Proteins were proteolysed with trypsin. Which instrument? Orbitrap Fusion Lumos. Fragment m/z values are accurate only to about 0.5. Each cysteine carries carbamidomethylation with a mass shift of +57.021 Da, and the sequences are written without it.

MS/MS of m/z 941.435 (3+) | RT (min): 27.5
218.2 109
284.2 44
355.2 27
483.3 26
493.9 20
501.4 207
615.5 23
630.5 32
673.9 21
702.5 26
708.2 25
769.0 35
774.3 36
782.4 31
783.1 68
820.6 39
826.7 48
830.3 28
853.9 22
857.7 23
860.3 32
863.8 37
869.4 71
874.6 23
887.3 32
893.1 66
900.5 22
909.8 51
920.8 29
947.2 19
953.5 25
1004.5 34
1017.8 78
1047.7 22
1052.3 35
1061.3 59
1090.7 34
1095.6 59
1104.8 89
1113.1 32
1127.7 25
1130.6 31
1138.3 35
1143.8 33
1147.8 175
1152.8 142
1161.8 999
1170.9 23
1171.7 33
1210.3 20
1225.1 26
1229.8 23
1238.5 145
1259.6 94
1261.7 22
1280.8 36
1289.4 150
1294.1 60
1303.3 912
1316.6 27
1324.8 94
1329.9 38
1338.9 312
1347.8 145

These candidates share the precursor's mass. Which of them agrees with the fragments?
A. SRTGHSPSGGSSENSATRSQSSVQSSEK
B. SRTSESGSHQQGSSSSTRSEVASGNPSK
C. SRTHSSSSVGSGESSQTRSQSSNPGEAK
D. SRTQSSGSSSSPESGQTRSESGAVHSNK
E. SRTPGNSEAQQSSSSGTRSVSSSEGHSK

(C)
b and y ions that find a matching peak: 1 for A, 3 for B, 26 for C, 6 for D and 6 for E.

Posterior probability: 99%
Marked peaks: 1161.8 b23++, 1303.3 b26++, 1338.9 b27++, 501.4 y5, 1238.5 b25++, 1152.8 b23-H2O++, 218.2 y2, 1259.6 b13, 1104.8 b22++, 1017.8 b20++, 1061.3 b21++, 1004.5 y10, 1130.6 b12, 782.4 y15++, 830.3 b8, 483.3 y5-H2O, 702.5 y7, 953.5 b19++, 1127.7 y23++, 615.5 y6, 1261.7 y12, 673.9 b14++, 1210.3 b24++